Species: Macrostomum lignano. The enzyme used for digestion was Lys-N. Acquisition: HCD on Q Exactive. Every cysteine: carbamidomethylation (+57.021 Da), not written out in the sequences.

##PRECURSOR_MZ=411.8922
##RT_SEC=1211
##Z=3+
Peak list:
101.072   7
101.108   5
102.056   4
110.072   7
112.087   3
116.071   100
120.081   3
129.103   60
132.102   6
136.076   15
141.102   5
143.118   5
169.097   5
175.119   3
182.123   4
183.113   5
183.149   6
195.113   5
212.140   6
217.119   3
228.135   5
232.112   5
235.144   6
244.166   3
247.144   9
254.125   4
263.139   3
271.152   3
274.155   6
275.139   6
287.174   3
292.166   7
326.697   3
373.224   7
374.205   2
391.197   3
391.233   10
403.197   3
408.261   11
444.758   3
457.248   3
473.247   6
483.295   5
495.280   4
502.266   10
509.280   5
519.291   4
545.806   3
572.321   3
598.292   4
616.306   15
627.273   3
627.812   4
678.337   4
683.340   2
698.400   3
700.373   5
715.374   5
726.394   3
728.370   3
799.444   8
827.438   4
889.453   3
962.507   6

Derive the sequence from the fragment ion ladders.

Given a precursor m/z of 411.8922 and a charge of 3+, the neutral mass equals 1232.655 Da.

y series, C-terminal residue first, counted from water plus a proton (19.018):
y1 116.071: +97.053 = P
y2 217.119: +101.048 = T
y4 502.266: +285.147 = tentatively E + R, or V + W, order unknown
y5 616.306: +114.040 = N
y6 715.374: +99.068 = V
Mass difference, last y ion to MH+: 518.29 = a stretch of undetermined residues

Take a proton (1.007) as the start and read the b series from the N-terminus:
b2 292.166: +291.159 = tentatively K + Y, order unknown
b3 391.233: +99.067 = V
b4 519.291: +128.058 = Q

Together the steps give [gap 291.159]VQVN[gap 285.147]TP, with each open stretch written as its mass.

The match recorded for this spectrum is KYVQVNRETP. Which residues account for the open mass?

Gap 291.159 -> KY (291.158)
Gap 285.147 -> RE (285.144)
Whole peptide: calculated 1232.651 Da, measured 1232.655.

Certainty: very high, 99%
Ion assignments:
y1 116.071
y5 616.306
imm(Y) 136.076
y4 502.266
b3 391.233
imm(Q) 101.072
b3-18 373.224
b2 292.166
b2-17 275.139
int(YV-28) 235.144
b2-18 274.155
int(VQ) 228.135
y6 715.374
a1 101.108
b8^2+ 509.280
y5-18 598.292
imm(E) 102.056
b4 519.291
y2 217.119
int(YV) 263.139
imm(R-17) 112.087
int(NR) 271.152
int(YVQ) 391.197
b7^2+ 444.758
b3-17 374.205